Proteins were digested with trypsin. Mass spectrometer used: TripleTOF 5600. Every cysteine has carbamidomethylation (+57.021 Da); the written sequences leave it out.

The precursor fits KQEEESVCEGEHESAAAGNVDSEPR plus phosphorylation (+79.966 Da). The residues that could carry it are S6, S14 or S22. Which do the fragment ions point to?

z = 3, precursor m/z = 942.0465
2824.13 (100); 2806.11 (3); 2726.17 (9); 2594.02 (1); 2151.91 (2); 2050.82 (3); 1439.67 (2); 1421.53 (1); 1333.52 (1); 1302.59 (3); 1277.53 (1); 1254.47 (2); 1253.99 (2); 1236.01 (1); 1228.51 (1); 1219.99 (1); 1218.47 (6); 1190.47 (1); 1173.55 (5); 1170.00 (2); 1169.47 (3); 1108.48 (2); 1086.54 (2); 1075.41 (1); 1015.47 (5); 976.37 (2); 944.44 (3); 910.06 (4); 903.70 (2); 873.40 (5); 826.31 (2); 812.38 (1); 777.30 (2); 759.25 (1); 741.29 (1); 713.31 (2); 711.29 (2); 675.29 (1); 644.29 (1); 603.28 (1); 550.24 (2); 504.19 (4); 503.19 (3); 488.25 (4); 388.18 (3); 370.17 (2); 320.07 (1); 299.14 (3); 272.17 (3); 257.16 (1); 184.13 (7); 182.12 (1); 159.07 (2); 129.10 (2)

Result: site S6, KQEEES(+79.97)VCEGEHESAAAGNVDSEPR. It is S6, and not S14, that fits y12+ at 1173.55, y13+ at 1302.59 and y14+ at 1439.67. Checked against y8+ at 873.40, y10+ at 1015.47 and y12+ at 1173.55: S6 fits, no fit for S22.

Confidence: very strong, 99%
Fragment ions:
257.16: b2+
272.17: y2+
488.25: y4+
603.28: y5+
644.29: b5+
713.31: b6-H3PO4+
777.30: b13-H3PO4++
812.38: b7-H3PO4+
826.31: b13++
873.40: y8+
944.44: y9+
976.37: b17++
1015.47: y10+
1173.55: y12+
1219.99: y22++
1302.59: y13+
1439.67: y14+
2824.13: precursor+